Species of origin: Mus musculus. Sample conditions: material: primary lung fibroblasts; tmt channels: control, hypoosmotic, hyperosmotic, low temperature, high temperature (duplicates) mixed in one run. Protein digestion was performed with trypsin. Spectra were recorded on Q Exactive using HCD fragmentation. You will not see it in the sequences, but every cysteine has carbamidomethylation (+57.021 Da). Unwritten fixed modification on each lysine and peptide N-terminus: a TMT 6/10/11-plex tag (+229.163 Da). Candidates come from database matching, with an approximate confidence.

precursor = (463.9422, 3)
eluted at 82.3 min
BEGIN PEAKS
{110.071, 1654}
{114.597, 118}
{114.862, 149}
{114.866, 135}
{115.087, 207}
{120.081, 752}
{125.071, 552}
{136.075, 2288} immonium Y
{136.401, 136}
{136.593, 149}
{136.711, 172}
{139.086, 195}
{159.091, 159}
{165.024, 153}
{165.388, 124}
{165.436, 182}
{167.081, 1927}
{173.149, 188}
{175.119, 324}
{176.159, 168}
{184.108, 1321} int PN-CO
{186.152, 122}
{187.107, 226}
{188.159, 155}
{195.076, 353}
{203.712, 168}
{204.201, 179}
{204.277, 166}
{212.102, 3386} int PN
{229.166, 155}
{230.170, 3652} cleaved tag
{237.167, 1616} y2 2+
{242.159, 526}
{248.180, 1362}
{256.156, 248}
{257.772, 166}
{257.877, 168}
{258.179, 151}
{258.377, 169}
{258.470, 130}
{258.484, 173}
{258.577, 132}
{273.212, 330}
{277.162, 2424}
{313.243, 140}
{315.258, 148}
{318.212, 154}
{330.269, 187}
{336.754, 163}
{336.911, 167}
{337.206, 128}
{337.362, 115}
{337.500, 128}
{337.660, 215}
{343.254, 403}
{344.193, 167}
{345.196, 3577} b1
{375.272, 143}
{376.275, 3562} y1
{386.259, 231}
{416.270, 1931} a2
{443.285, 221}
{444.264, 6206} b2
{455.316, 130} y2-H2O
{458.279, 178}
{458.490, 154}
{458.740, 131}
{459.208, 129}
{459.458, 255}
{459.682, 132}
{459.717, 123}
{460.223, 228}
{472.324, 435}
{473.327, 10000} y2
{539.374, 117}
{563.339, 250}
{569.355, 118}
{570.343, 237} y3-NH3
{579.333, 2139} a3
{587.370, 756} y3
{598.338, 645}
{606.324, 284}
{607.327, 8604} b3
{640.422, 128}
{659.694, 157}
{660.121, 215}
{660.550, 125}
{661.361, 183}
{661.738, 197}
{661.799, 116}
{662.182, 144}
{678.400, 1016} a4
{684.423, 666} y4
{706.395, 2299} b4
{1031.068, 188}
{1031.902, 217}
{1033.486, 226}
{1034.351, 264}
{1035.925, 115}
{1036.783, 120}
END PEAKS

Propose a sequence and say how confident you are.
DVYVPNPK (confidence 99%)

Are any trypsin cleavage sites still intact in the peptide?
None present.

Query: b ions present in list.
b1, b2, b3 and b4.

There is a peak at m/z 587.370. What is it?
The ion y3 accounts for m/z 587.370: the last 3 residues (NPK), charge 1+.